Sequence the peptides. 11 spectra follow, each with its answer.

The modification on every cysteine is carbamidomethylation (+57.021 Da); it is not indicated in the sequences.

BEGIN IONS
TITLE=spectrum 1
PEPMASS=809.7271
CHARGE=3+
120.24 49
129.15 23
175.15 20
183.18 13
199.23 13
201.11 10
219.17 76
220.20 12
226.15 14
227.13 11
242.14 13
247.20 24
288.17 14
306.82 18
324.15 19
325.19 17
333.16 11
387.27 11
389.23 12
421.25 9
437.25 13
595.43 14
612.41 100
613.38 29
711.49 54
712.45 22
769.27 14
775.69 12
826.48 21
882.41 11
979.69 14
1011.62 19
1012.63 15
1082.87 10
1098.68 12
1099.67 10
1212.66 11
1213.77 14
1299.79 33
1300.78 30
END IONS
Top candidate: VFGCDLGEHLSNSGQDVPQVLR
Confidence in the match: very strong, 99%
Matched intensity: 70%; Bond coverage: 12 of 21; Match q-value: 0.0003; Protein match: Rho GTPase-activating protein 33 (Arhgap33, D4A9G6); Protein's organism: Rattus norvegicus; Order taken from the database: V1-F2, G3-E8, H9-L10, G14-Q15, P18-Q19
Peak identities: 175.15: y1, 288.17: y2, 387.27: y3, 612.41: y5, 306.82: y5 2+, 711.49: y6, 826.48: y7, 1011.62: y9, 1098.68: y10, 1212.66: y11, 1299.79: y12, 775.69: y14 2+, 247.20: b2, 595.43: y5-NH3, 219.17: a2, 120.24: F immonium, 613.38: y5 iso1, 712.45: y6 iso1, 1012.63: y9 iso1, 1099.67: y10 iso1, 1300.78: y12 iso1

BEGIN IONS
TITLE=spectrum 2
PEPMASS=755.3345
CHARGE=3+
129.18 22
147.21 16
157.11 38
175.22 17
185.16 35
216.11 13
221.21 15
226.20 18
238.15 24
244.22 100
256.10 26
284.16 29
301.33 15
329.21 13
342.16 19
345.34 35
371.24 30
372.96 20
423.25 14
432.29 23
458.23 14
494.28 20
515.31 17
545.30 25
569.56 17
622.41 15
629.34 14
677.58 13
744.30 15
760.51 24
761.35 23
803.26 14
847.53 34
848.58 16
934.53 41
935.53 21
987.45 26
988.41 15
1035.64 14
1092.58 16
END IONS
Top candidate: SPADSGNDQDANGTSSSQLSTPK
Confidence in the match: very strong, 99%
Matched intensity: 74%; Bond coverage: 18 of 22; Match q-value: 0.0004; Protein match: Neuronal migration protein doublecortin (Dcx, Q9ESI7); Protein's organism: Rattus norvegicus; Order taken from the database: S1-P2, Q9-D10, A11-N12, S17-Q18
Peak identities: 147.21: y1, 244.22: y2, 345.34: y3, 432.29: y4, 545.30: y5, 760.51: y7, 847.53: y8, 934.53: y9, 1035.64: y10, 1092.58: y11, 185.16: b2, 256.10: b3, 371.24: b4, 458.23: b5, 515.31: b6, 629.34: b7, 744.30: b8, 987.45: b10, 494.28: b10 2+, 129.18: y1-H2O, 226.20: y2-H2O, 238.15: b3-H2O, 157.11: a2, 848.58: y8 iso1, 935.53: y9 iso1, 988.41: b10 iso1

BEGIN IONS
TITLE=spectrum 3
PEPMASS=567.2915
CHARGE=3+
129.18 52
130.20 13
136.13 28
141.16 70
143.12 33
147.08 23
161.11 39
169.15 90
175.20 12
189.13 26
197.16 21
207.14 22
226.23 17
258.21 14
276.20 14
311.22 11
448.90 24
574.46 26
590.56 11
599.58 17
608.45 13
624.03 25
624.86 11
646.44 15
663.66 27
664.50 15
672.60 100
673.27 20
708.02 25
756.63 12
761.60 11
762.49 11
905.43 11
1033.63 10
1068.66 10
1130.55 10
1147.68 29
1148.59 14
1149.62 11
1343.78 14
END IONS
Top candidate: STPAPVNQTDREKEK
Confidence in the match: very strong, 99%
Matched intensity: 49%; Bond coverage: 9 of 14; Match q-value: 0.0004; Order taken from the database: S1-T2, T9-K13
Peak identities: 147.08: y1, 276.20: y2, 905.43: y7, 1033.63: y8, 1147.68: y9, 574.46: y9 2+, 624.03: y10 2+, 1343.78: y11, 672.60: y11 2+, 708.02: y12 2+, 756.63: y13 2+, 189.13: b2, 129.18: y1-H2O, 1130.55: y9-NH3, 161.11: a2, 258.21: a3 or y2-H2O, 448.90: b9 2+ or y11 3+, 1148.59: y9 iso1

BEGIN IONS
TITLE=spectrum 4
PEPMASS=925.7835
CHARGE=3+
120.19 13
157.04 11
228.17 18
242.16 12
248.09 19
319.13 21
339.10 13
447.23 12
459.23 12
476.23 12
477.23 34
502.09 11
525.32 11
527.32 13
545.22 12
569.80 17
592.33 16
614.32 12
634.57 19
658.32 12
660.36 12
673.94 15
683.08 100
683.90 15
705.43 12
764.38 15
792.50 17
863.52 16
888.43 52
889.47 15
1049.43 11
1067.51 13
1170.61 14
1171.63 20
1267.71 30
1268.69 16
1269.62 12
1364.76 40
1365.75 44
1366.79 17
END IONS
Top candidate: VSSSSGSTAFSSAAALPPGSYASLDGTATK
Confidence in the match: strong, 90%
Matched intensity: 53%; Bond coverage: 11 of 29; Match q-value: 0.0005; Protein match: Cytoplasmic linker associated protein 1 (Clasp1, F1LNQ9); Protein's organism: Rattus norvegicus; Order taken from the database: V1-A9, F10-A14, A15-L16, G19-Y21, L24-D25, G26-T27, T29-K30
Peak identities: 248.09: y2, 319.13: y3, 477.23: y5, 705.43: y7, 792.50: y8, 863.52: y9, 1170.61: y12, 1267.71: y13, 634.57: y13 2+, 1364.76: y14, 683.08: y14 2+, 764.38: b9, 614.32: b14 2+, 459.23: y5-H2O, 1067.51: b12-H2O, 592.33: y6 or b7, 120.19: F immonium, 1268.69: y13 iso1

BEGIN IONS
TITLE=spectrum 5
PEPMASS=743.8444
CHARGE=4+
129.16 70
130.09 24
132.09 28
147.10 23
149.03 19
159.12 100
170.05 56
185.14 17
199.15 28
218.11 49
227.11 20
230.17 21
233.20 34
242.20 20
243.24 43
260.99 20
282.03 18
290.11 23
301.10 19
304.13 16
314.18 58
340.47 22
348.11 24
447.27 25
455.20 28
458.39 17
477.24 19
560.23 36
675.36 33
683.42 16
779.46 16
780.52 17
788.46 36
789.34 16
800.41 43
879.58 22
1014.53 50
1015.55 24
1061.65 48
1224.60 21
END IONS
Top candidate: WMNVGHEEEELKPYSEPELDLNDAK
Confidence in the match: strong, 90%
Matched intensity: 40%; Bond coverage: 7 of 24; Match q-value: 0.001; Protein match: Serine/threonine-protein kinase MARK1 (Mark1, O08678); Protein's organism: Rattus norvegicus; Order taken from the database: W1-E16, P17-E18, N22-D23
Peak identities: 147.10: y1, 218.11: y2, 447.27: y4, 560.23: y5, 675.36: y6, 788.46: y7, 1014.53: y9, 129.16: y1-H2O, 290.11: a2, 159.12: W immonium, 789.34: y7 iso1, 1015.55: y9 iso1

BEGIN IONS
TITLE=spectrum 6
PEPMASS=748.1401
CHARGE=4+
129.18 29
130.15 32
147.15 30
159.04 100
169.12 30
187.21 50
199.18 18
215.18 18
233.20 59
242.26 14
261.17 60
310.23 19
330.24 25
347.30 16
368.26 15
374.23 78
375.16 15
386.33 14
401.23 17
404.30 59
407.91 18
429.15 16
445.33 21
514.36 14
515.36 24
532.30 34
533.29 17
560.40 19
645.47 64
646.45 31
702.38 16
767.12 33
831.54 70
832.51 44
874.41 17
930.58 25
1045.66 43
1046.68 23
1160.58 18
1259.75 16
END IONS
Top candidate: M[Oxidation]LLADQGQSWKEEVVTIDVWLQGSLK
Confidence in the match: very strong, 99%
Matched intensity: 78%; Bond coverage: 15 of 25; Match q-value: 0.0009; Order taken from the database: M1-L2, Q6-E12, T16-I17, S24-L25
Peak identities: 147.15: y1, 347.30: y3, 404.30: y4, 532.30: y5, 645.47: y6, 831.54: y7, 930.58: y8, 1045.66: y9, 1259.75: y11, 261.17: b2, 374.23: b3, 445.33: b4, 560.40: b5, 702.38: b12 2+, 767.12: b13 2+, 129.18: y1-H2O, 242.26: y2-H2O, 330.24: y3-NH3, 386.33: y4-H2O, 514.36: y5-H2O, 515.36: y5-NH3, 233.20: a2, 159.04: W immonium, 375.16: b3 iso1, 646.45: y6 iso1, 832.51: y7 iso1, 1046.68: y9 iso1

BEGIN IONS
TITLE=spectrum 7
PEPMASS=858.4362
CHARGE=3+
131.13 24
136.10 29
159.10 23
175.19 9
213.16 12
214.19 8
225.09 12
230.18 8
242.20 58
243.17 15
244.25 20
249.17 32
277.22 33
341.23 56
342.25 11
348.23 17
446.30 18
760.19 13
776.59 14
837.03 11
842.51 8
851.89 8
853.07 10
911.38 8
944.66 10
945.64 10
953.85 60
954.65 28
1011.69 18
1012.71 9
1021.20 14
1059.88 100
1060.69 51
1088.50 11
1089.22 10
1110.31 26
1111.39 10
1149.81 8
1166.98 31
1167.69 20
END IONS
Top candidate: LQITPDSNGEQFSALIQREPSSR
Confidence in the match: strong, 90%
Matched intensity: 43%; Bond coverage: 9 of 22; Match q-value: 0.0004; Protein match: HECT-type E3 ubiquitin transferase (Nedd4l, A0A0G2JUY1); Protein's organism: Rattus norvegicus; Order taken from the database: L1-Q2, S7-N8, G9-E10, Q11-E19, P20-S22
Peak identities: 175.19: y1, 446.30: y4, 760.19: y13 2+, 853.07: y15 2+, 953.85: y17 2+, 1059.88: y19 2+, 1110.31: y20 2+, 1166.98: y21 2+, 242.20: b2, 277.22: b5 2+, 944.66: y17-H2O 2+, 225.09: b2-NH3

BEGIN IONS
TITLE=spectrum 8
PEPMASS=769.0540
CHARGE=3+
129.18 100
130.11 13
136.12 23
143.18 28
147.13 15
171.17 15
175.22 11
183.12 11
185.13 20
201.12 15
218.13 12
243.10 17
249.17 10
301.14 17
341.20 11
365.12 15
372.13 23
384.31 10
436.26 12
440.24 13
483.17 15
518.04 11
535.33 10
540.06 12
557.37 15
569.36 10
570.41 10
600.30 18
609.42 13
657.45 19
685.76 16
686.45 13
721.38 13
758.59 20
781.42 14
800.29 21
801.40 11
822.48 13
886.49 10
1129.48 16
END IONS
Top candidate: IKVENQHDYQDITSVVAM[Oxidation]AK
Confidence in the match: very strong, 99%
Matched intensity: 42%; Bond coverage: 9 of 19; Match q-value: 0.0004; Protein match: Synapsin-3 (Syn3, O70441); Protein's organism: Rattus norvegicus; Order taken from the database: I1-V3, E4-D11, S14-V15
Peak identities: 147.13: y1, 218.13: y2, 365.12: y3, 183.12: y3 2+, 436.26: y4, 535.33: y5, 721.38: y7, 822.48: y8, 341.20: b3, 171.17: b3 2+, 685.76: b11 2+, 129.18: y1-H2O, 201.12: y2-NH3, 136.12: Y immonium

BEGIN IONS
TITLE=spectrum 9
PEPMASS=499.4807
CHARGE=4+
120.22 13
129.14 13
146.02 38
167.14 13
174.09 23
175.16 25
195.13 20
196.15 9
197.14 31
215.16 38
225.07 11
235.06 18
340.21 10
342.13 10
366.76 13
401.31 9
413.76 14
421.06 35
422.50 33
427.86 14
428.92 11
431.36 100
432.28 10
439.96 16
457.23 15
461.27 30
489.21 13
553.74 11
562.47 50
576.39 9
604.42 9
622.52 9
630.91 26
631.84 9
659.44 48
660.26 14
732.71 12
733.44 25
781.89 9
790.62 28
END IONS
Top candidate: [Acetyl]-MELDFGHFDERDKASR
Confidence in the match: very strong, 99%
Matched intensity: 55%; Bond coverage: 11 of 15; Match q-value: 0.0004; Protein match: Neuronal migration protein doublecortin (Dcx, Q9ESI7); Protein's organism: Rattus norvegicus; Order taken from the database: E2-L3, D4-F5, F8-D9, A14-S15
Peak identities: 175.16: y1, 167.14: y3 2+, 461.27: y4, 576.39: y5, 366.76: y6 2+, 431.36: y7 2+, 562.47: y9 2+, 630.91: y10 2+, 421.06: y10 3+, 659.44: y11 2+, 790.62: y13 2+, 174.09: b1, 146.02: a1, 489.21: y12 3+ or y8 2+, 120.22: F immonium

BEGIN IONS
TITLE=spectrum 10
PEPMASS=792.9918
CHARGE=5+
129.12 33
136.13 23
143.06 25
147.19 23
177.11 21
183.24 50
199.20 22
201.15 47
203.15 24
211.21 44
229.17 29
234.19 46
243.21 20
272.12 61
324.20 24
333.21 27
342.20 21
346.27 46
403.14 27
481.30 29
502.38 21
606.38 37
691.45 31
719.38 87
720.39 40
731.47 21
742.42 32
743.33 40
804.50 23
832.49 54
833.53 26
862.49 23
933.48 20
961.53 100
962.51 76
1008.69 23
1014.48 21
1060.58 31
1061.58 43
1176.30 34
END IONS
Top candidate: NGRDYIIEVMDSSMPLIGEHVEEDKQLMADLVVSK
Confidence in the match: strong, 90%
Matched intensity: 52%; Bond coverage: 11 of 34; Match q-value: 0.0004; Protein match: Synapsin-3 (Syn3, O70441); Protein's organism: Rattus norvegicus; Order taken from the database: N1-Y5, M10-I17, G18-L27, A29-V32
Peak identities: 147.19: y1, 234.19: y2, 333.21: y3, 731.47: y7, 862.49: y8, 1014.48: y18 2+, 606.38: b5, 719.38: b6, 832.49: b7, 961.53: b8, 481.30: b8 2+, 1060.58: b9, 129.12: y1-H2O, 804.50: a7, 933.48: a8, 136.13: Y immonium, 720.39: b6 iso1, 833.53: b7 iso1, 962.51: b8 iso1

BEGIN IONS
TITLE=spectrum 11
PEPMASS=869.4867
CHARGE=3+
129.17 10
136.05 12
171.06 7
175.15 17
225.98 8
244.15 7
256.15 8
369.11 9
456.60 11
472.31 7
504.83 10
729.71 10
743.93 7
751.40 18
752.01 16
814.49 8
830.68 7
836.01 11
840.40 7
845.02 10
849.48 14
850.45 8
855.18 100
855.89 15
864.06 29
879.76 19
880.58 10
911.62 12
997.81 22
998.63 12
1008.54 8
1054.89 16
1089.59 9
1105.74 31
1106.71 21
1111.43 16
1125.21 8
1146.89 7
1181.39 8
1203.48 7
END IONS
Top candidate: TPGLLNPRPPSGSARPPPPVTSAALR
Confidence in the match: strong, 90%
Matched intensity: 38%; Bond coverage: 10 of 25; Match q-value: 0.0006; Protein match: Proline rich 36 (Prr36, D3ZUH5); Protein's organism: Rattus norvegicus; Order taken from the database: P2-G3, L5-R8, P9-R15, P19-S22, A23-L25
Peak identities: 175.15: y1, 814.49: y8, 911.62: y9, 456.60: y9 2+, 1008.54: y10, 504.83: y10 2+, 1105.74: y11, 879.76: y18 2+, 836.01: y25 3+, 256.15: b3, 369.11: b4, 849.48: b8, 751.40: b15 2+, 1089.59: b22 2+, 171.06: a2, 850.45: b8 iso1, 1106.71: y11 iso1

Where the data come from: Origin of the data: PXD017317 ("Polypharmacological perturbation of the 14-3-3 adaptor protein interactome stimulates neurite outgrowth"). The specimen is from Rattus norvegicus. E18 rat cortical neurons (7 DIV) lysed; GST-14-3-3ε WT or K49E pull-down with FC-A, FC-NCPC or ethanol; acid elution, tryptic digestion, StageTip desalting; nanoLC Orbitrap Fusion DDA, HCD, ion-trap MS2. enzyme=trypsin. MS used: Orbitrap Fusion. Fragments were measured at unit resolution, so match them within 0.5 m/z.